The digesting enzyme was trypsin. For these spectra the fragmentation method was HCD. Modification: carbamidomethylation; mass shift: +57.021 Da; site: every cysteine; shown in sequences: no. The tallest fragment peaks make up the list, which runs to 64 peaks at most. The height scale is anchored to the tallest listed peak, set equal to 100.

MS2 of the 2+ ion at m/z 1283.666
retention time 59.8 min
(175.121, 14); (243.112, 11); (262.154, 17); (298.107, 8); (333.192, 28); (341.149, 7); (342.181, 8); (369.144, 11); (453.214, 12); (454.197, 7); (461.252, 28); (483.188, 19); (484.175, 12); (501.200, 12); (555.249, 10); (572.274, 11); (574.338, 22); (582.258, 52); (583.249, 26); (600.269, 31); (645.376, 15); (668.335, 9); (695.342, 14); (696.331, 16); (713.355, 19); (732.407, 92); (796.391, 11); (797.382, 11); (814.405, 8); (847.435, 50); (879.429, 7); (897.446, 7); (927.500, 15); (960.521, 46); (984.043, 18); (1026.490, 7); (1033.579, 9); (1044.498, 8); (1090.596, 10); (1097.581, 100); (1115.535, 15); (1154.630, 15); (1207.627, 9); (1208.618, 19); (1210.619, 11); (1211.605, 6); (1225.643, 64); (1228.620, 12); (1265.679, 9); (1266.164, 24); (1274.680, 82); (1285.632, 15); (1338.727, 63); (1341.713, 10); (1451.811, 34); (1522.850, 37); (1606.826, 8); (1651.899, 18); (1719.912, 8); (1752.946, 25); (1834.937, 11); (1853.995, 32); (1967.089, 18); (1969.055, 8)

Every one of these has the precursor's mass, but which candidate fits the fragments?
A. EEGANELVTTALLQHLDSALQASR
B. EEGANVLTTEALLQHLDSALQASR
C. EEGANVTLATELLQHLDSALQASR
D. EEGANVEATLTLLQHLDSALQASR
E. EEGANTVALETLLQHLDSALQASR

EEGANVLTTEALLQHLDSALQASR (B).

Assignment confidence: firm
Ions assigned: 1097.58 -> y10, 732.41 -> y7, 1274.68 -> p-H2O^2+, 1225.64 -> y11, 1338.73 -> y12, 582.26 -> b6-H2O, 847.44 -> y8, 960.52 -> y9, 1522.85 -> y14, 1451.81 -> y13, 1854.00 -> y17, 600.27 -> b6, 333.19 -> y3, 461.25 -> y4, 583.25 -> b6-NH3, 1752.95 -> y16, 574.34 -> y5, 1208.62 -> y11-NH3, 713.36 -> b7, 483.19 -> b5-H2O, 1651.90 -> y15, 1967.09 -> y18, 984.04 -> y18^2+, 262.15 -> y2, 696.33 -> b7-NH3, 1154.63 -> y22^2+, 645.38 -> y6, 1115.54 -> b11, 927.50 -> y17^2+, 175.12 -> y1, 695.34 -> b7-H2O, 484.18 -> b5-NH3, 1228.62 -> b12, 453.21 -> int HLDS, 501.20 -> b5, 369.14 -> b4-H2O, 1834.94 -> b17, 796.39 -> b8-H2O, 1210.62 -> b12-H2O, 797.38 -> b8-NH3, 572.27 -> a6, 243.11 -> int GAN, 1090.60 -> y20^2+, 1341.71 -> b13, 1207.63 -> y11-H2O, 1033.58 -> y19^2+, 1719.91 -> b16, 298.11 -> b3-H2O, 342.18 -> int GANV, 1606.83 -> b15, 814.41 -> b8, 1044.50 -> b10, 1026.49 -> b10-H2O, 897.45 -> b9-H2O